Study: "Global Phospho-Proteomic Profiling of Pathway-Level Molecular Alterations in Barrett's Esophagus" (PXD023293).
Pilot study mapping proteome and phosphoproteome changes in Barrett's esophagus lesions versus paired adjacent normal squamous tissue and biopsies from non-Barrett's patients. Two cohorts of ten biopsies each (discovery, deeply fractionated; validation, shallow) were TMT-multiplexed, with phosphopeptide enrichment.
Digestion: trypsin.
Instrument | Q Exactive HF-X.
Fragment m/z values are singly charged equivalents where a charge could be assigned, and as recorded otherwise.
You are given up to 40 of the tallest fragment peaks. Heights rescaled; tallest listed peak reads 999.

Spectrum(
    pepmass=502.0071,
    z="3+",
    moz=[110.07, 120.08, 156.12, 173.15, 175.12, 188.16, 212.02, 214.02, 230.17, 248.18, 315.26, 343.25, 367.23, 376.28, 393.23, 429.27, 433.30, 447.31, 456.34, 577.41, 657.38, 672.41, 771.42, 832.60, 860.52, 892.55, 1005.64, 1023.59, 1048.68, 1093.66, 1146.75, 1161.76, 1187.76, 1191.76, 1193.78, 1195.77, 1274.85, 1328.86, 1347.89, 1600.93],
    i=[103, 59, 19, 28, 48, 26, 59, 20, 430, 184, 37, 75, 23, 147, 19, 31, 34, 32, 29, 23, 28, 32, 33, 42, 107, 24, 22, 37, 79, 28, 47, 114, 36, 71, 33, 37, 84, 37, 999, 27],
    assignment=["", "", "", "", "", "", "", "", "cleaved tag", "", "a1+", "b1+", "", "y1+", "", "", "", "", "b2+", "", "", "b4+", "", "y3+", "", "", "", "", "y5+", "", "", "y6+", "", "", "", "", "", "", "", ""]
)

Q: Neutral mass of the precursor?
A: From (m/z − 1.00728) × 3 we get 1502.999 Da.

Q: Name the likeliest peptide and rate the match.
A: (tmt)-LLSEVK(tmt)K(tmt) [highly likely, 95%]

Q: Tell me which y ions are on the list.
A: y1, y3, y5 and y6.